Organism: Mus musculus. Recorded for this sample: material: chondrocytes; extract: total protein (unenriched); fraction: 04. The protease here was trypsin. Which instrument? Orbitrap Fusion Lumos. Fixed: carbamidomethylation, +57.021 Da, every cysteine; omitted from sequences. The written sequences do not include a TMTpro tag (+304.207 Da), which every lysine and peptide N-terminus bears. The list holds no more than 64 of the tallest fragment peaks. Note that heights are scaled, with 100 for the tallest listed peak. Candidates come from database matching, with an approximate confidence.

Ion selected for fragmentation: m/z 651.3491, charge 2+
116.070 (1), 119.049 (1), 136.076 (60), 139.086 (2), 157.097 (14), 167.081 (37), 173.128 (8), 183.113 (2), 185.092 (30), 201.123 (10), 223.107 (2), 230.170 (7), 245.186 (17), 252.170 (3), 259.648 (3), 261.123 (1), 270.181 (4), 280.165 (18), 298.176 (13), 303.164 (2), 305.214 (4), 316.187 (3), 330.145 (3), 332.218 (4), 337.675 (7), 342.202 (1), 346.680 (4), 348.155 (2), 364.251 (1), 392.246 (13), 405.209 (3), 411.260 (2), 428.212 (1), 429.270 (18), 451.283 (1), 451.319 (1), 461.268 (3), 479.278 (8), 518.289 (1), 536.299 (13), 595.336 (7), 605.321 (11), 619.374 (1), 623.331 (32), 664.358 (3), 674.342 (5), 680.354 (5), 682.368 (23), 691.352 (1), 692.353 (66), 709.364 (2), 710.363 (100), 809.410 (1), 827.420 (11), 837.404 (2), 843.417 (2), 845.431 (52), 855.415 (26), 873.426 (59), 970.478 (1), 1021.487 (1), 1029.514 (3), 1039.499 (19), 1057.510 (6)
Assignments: imm Y 136.076, int(PS-CO) 157.097, int(PS-H2O) 167.081, int(SL-CO) 173.128, int(SL-H2O) 183.113, int(PS) 185.092, int(SL) 201.123, y2 245.186, int(YP) 261.123, int(PSL-H2O) 280.165, int(PSL) 298.176, whole tag 305.214, int(SYP-H2O) 330.145, y3 332.218, int(SYP) 348.155, a1 364.251, b1 392.246, y4-H2O 411.260, y4 429.270, a2 451.283, b2-H2O 461.268, b2 479.278, b3-H2O 518.289, b3 536.299, a4 595.336, b4-H2O 605.321, b4 623.331, a5 682.368, b5-H2O 692.353, b5 710.363, a6 845.431, b6-H2O 855.415, b6 873.426, b7 970.478, a8 1029.514, b8-H2O 1039.499, b8 1057.510
Call: SSGSSYPSLL (confident)
Theoretical neutral mass: 1300.6835 Da | Mass error: +0.1 ppm | Bonds covered: 8 of 9 | Source protein: Trypsin (P00761) | Location: 134-143